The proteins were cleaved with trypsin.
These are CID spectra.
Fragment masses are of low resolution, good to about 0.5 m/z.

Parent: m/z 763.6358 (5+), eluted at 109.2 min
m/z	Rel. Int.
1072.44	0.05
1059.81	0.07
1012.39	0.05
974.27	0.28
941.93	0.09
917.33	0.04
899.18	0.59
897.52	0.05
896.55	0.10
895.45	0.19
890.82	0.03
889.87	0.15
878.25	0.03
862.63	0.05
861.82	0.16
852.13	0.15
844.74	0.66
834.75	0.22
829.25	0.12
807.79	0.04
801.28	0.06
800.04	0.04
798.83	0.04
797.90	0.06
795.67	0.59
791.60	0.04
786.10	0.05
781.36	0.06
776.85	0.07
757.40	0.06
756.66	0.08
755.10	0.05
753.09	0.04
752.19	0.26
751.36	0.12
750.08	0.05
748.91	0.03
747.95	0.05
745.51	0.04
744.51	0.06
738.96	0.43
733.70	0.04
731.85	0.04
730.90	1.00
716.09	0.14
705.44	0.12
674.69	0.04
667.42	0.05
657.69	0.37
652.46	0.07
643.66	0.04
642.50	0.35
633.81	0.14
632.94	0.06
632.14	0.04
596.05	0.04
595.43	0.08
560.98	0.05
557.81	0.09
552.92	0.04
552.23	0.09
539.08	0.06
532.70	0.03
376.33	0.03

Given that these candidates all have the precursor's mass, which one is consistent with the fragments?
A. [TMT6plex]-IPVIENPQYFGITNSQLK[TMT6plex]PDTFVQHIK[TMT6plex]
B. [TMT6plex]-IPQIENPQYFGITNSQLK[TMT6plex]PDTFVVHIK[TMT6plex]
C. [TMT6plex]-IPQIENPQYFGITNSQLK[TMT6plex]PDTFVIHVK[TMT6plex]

A, peptide [TMT6plex]-IPVIENPQYFGITNSQLK[TMT6plex]PDTFVQHIK[TMT6plex].

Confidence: 99%
Explained peaks:
  376.33 y1
  657.69 y9++
  705.44 y14+++
  738.96 y15+++
  795.67 y17+++
  844.74 y18+++
  899.18 y19+++
  941.93 y20+++
  974.27 y21+++
  652.46 b4
  781.36 b5
  895.45 b6
  642.50 b9++
  716.09 b10++
  896.55 b6 M+1